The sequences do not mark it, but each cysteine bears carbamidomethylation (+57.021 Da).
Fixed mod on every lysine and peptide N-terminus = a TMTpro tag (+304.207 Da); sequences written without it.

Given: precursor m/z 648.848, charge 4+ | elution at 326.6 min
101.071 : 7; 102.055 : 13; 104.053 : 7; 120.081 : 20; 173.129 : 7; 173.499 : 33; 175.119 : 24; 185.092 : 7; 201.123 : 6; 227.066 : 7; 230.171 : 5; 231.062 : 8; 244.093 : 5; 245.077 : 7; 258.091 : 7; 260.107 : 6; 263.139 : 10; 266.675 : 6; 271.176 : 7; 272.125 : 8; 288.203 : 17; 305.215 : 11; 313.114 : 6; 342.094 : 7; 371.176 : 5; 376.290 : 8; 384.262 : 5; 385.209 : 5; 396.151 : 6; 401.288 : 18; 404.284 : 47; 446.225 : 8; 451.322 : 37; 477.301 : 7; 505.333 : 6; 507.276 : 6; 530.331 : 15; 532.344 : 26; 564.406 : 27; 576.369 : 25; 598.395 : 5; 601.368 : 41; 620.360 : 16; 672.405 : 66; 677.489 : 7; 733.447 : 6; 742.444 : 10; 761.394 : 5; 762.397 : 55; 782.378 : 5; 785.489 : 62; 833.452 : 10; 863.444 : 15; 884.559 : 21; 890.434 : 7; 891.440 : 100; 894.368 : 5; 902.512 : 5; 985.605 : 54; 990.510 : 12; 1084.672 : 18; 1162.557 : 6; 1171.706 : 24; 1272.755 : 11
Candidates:
1. VQDDEVGDGTTSVTVLAAELLR	99%
Formula: C104[13C]7H187N27[15N]2O41 | Calculated mass: 2591.3615 Da | Explained intensity: 69% | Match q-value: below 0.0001 | Neutral mass: 2591.363 Da
Explained peaks:
101.071 : 7 "Q immonium"; 102.055 : 13 "E immonium"; 104.053 : 7 "?"; 120.081 : 20 "?"; 173.129 : 7 "VT-28 internal"; 173.499 : 33 "?"; 175.119 : 24 "y1"; 185.092 : 7 "?"; 201.123 : 6 "VT internal"; 227.066 : 7 "DE-18 internal"; 230.171 : 5 "?"; 231.062 : 8 "DD internal"; 244.093 : 5 "QD internal"; 245.077 : 7 "DE internal"; 258.091 : 7 "?"; 260.107 : 6 "?"; 263.139 : 10 "?"; 266.675 : 6 "?"; 271.176 : 7 "y2-17"; 272.125 : 8 "VGD internal"; 288.203 : 17 "y2"; 305.215 : 11 "tag ion"; 313.114 : 6 "?"; 342.094 : 7 "?"; 371.176 : 5 "?"; 376.290 : 8 "a1"; 384.262 : 5 "y3-17"; 385.209 : 5 "LAAE internal"; 396.151 : 6 "?"; 401.288 : 18 "y3"; 404.284 : 47 "b1"; 446.225 : 8 "?"; 451.322 : 37 "?"; 477.301 : 7 "?"; 505.333 : 6 "?"; 507.276 : 6 "?"; 530.331 : 15 "y4"; 532.344 : 26 "b2"; 564.406 : 27 "?"; 576.369 : 25 "?"; 598.395 : 5 "?"; 601.368 : 41 "y5"; 620.360 : 16 "?"; 672.405 : 66 "y6"; 677.489 : 7 "?"; 733.447 : 6 "?"; 742.444 : 10 "?"; 761.394 : 5 "?"; 762.397 : 55 "b4"; 782.378 : 5 "?"; 785.489 : 62 "y7"; 833.452 : 10 "?"; 863.444 : 15 "a5"; 884.559 : 21 "y8"; 890.434 : 7 "?"; 891.440 : 100 "b5"; 894.368 : 5 "?"; 902.512 : 5 "?"; 985.605 : 54 "y9"; 990.510 : 12 "b6"; 1084.672 : 18 "y10"; 1162.557 : 6 "b8"; 1171.706 : 24 "y11"; 1272.755 : 11 "y12"

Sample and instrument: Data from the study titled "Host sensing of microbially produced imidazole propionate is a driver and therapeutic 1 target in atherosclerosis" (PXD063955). Species: Mus musculus. Protease: trypsin. The fragmentation method was HCD, and the measurements were made on Orbitrap Fusion.